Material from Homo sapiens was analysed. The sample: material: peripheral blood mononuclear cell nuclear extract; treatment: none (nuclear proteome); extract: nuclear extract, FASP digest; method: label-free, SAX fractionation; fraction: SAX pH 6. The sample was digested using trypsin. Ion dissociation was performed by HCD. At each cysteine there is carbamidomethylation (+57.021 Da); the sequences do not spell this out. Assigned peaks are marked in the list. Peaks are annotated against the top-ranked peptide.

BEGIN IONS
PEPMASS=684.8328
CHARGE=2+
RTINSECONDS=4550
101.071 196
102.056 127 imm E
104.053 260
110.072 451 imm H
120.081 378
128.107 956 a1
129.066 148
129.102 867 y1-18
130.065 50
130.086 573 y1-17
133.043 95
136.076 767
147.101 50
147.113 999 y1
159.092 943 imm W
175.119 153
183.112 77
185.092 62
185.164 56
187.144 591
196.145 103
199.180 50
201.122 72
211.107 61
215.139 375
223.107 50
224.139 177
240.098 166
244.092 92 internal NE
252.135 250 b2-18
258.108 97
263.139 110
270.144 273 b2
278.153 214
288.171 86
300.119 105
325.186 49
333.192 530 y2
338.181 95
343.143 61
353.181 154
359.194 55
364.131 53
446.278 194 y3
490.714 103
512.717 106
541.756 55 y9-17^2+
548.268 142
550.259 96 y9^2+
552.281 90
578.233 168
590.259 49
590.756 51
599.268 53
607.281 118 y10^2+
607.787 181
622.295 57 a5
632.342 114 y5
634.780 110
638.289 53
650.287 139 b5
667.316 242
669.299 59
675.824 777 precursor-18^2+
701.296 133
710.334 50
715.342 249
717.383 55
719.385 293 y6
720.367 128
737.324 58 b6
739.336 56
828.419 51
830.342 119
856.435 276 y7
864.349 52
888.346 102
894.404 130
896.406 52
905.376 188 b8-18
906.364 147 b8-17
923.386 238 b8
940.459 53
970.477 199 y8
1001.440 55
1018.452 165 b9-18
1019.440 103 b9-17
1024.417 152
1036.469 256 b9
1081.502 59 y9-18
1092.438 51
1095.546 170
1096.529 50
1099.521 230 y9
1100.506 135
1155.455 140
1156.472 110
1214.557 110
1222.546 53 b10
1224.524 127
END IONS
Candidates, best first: {"(ac)-LNENHSGELWK": "99%"}
Calculated monoisotopic mass: 1367.6470 Da; Precursor error: +3.0 ppm; Explained intensity: 53%; Bond coverage: 9 of 10; Measured neutral mass: 1367.651 Da; Residues whose order the peaks leave open: G7-E8